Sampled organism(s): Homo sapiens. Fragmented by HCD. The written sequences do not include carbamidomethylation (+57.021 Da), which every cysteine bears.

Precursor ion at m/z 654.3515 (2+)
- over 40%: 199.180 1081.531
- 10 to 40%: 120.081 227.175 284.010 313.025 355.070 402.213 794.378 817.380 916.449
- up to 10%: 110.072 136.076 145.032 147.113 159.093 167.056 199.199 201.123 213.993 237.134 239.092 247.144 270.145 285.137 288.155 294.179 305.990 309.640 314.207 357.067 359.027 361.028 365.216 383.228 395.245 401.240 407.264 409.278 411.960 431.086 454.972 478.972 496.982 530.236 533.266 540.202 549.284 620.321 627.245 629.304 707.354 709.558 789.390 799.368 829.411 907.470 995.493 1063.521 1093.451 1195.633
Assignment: IISSLSSAFHVF
Reliability: high
PTMs: none
Molecular formula: C62H94N14O17
Error: -2.8 ppm
Share of listed intensity explained: 62%
Bond coverage: 8 of 11
Source protein: Mitotic checkpoint serine/threonine-protein kinase BUB1 (BUB1, O43683)
Location: 519-530
Measured neutral mass: 1306.688 Da
Order taken from the database: H10-F12
What each peak is: 402.21 y3; 549.28 y4; 620.32 y5; 707.35 y6; 794.38 y7; 907.47 y8; 1081.53 y10; 227.18 b2; 314.21 b3; 401.24 b4; 247.14 y2-H2O; 1063.52 y10-H2O; 383.23 b4-H2O; 199.18 a2; 201.12 int. IS; 237.13 int. HV; 270.15 int. ISS-H2O; 285.14 int. FH; 288.16 int. ISS; 110.07 immonium H; 120.08 immonium F